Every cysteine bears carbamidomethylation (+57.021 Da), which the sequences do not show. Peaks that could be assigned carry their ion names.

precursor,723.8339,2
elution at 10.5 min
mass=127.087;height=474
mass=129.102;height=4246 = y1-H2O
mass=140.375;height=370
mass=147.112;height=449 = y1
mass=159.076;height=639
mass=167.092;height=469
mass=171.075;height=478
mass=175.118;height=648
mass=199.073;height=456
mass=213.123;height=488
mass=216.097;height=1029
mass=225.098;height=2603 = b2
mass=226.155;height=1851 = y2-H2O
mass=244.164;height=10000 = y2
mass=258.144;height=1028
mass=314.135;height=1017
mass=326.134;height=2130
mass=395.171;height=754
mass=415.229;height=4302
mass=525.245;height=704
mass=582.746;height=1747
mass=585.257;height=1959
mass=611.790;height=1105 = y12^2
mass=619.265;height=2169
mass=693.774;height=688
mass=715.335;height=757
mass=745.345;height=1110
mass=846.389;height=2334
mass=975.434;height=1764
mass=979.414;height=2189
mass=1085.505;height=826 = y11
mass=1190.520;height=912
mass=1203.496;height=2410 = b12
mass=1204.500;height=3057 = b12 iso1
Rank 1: HSHGEAPSVDADPK
Probability: 90%
Competing matches: none close
Modifications: none | Chemical formula: C60H91N19O23 | Error: -0.2 ppm | Share of listed intensity explained: 46% | Bonds covered: 4 of 13 | Protein match: Zinc finger protein 217 (ZNF217, O75362) | Residues: 353-366 | Precursor neutral mass: 1445.653 Da

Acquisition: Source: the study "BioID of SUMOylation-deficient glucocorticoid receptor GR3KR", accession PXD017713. The sample under study is from Homo sapiens. Experimental condition: strain: Flp-In 293 T-REx; material: cells; genotype: BirA*-GR3KR SUMOylation-deficient glucocorticoid receptor (K277,293,703R), tetracycline-inducible; treatment: dexamethasone; time: 6 h; extract: Strep-Tactin biotin pull-down. The proteins were cleaved with trypsin. Acquired on LTQ Orbitrap Elite with HCD.